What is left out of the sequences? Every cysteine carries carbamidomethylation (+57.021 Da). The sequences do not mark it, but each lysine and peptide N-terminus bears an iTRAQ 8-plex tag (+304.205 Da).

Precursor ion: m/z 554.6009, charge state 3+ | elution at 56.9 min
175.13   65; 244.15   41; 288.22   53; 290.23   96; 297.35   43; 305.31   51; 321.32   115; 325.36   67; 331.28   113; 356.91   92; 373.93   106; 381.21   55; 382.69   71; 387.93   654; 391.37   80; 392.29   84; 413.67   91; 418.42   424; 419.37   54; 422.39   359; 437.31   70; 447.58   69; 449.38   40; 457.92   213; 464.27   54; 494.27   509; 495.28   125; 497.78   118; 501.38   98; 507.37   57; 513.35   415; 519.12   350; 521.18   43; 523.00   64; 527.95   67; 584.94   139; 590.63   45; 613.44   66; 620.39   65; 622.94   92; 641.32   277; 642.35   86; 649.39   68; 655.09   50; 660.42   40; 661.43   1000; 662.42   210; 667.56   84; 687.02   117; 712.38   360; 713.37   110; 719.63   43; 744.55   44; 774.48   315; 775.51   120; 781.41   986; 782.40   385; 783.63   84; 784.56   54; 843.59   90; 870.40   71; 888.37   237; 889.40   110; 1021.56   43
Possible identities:
1. IENLCAM(diox)GFDR (85%)
2. another sequence or form (15%)
Formula: C62[13C]7H112N19[15N]O23S2; Monoisotopic mass: 1660.7856 Da; Error: -2.8 ppm; Matched intensity: 45%; Cleavages seen: 7 of 10; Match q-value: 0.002
Explained peaks: 175.13 (y(1)); 290.23 (y(2)); 331.28 (b(3)++); 387.93 (b(4)++); 418.42 (b(1)); 419.37 (b(1) isotope); 437.31 (y(3)); 494.27 (y(4)); 495.28 (y(4) isotope); 501.38 (y(8)++); 584.94 (b(7)++); 613.44 (b(8)++); 622.94 (y(10)++); 661.43 (b(3)); 662.42 (b(3) isotope); 687.02 (b(9)++); 744.55 (b(10)++); 774.48 (b(4)); 775.51 (b(4) isotope); 870.40 (y(7)-H2O); 888.37 (y(7)); 889.40 (y(7) isotope)

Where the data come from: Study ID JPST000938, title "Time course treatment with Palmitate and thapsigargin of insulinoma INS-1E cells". Sample origin: Rattus rattus. Conditions of this sample: material: INS-1E insulinoma cells; strain: INS-1E. Peptides were produced with trypsin as the protease. These are CID spectra acquired on LTQ Orbitrap Velos. MS2 resolution: low (0.5 m/z tolerance).